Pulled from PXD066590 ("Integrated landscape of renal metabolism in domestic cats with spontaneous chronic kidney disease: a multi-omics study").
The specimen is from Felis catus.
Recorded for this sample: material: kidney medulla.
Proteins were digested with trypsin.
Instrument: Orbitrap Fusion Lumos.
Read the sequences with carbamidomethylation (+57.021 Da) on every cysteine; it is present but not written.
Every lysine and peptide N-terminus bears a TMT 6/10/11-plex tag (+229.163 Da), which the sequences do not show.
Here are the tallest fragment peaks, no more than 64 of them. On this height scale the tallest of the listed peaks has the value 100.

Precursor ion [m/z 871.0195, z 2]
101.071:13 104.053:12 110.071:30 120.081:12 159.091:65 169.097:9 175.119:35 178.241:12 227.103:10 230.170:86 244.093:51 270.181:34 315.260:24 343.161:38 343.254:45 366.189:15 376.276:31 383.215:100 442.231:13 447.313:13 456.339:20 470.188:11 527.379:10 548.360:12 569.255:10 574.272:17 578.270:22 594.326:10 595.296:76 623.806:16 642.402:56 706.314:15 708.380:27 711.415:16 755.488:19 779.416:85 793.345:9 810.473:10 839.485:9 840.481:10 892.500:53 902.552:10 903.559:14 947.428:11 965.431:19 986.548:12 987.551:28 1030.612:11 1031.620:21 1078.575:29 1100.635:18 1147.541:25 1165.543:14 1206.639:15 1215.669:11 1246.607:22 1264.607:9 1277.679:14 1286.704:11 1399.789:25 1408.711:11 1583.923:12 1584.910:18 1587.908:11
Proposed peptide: IIADIFQYTAK [confident, 99%]
Mods: only the fixed ones
Molecular formula: C77[13C]8H135N15[15N]2O21
Theoretical neutral mass: 1740.0228 Da
Backbone bonds with an ion: 10 of 10
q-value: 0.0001
From protein: Methylmalonyl-CoA mutase, mitochondrial (MMUT, A0ABI7YG47)
Protein positions: 241-251
Taxon: Felis catus
Residues whose order the peaks leave open: none
Annotated peaks: 376.276 is y1+; 447.313 is y2+; 548.360 is y3+; 839.485 is y5+; 986.548 is y6+; 343.254 is b1+; 456.339 is b2+; 527.379 is b3+; 642.402 is b4+; 755.488 is b5+; 902.552 is b6+; 1030.612 is b7+; 315.260 is a1+; 101.071 is immonium Q; 120.081 is immonium F; 230.170 is intact tag; 840.481 is y5+ isotope